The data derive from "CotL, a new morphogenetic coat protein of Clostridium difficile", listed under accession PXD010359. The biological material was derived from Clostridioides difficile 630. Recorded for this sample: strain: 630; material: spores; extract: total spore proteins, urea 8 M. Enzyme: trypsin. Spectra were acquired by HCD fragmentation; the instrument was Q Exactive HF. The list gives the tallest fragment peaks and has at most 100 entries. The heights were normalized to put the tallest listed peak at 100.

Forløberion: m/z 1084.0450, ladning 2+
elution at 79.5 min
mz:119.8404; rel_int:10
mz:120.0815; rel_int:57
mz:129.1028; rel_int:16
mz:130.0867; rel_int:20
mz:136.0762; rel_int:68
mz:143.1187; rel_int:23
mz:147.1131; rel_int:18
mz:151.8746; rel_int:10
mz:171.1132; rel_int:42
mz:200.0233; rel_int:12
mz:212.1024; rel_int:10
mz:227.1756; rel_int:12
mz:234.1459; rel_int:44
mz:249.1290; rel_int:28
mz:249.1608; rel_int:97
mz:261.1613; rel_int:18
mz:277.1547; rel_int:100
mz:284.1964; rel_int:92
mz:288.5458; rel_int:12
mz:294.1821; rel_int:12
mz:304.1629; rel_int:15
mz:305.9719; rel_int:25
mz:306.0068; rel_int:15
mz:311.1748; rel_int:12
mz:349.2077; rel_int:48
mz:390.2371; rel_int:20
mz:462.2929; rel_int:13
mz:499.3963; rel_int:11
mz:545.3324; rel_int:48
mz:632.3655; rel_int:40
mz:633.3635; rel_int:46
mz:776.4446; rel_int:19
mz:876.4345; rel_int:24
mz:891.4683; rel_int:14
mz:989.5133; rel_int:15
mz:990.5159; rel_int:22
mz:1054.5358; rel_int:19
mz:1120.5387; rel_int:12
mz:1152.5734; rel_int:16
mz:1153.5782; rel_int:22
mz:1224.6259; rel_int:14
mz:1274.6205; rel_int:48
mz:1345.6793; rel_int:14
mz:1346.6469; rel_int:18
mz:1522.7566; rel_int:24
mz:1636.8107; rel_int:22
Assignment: GIIFTGGPNSAYLEDSPTISK [strong]
Formula: C97H151N23O33
Monoisotopic mass: 2166.0845 Da
Share of listed intensity explained: 64%
Cleavages seen: 9 of 20
Source protein: GMP synthase [glutamine-hydrolyzing] (guaA, Q18CT8)
Protein positions: 49-69
Species: Clostridioides difficile
Observed mass: 2166.075 Da
Annotated peaks: [(120.0815, "imm. F"), (129.1028, "y1-H2O+"), (130.0867, "y1-NH3+"), (136.0762, "imm. Y"), (143.1187, "a2+"), (147.1131, "y1+"), (171.1132, "b2+"), (212.1024, "int(PN)"), (227.1756, "int(II)"), (234.1459, "y2+"), (249.1608, "int(YL-CO)"), (261.1613, "int(IF)"), (277.1547, "int(YL)"), (284.1964, "b3+"), (545.3324, "y5+"), (632.3655, "y6+"), (876.4345, "y8+"), (989.5133, "y9+"), (1152.5734, "y10+"), (1153.5782, "y10+ isotope"), (1274.6205, "b13-NH3+")]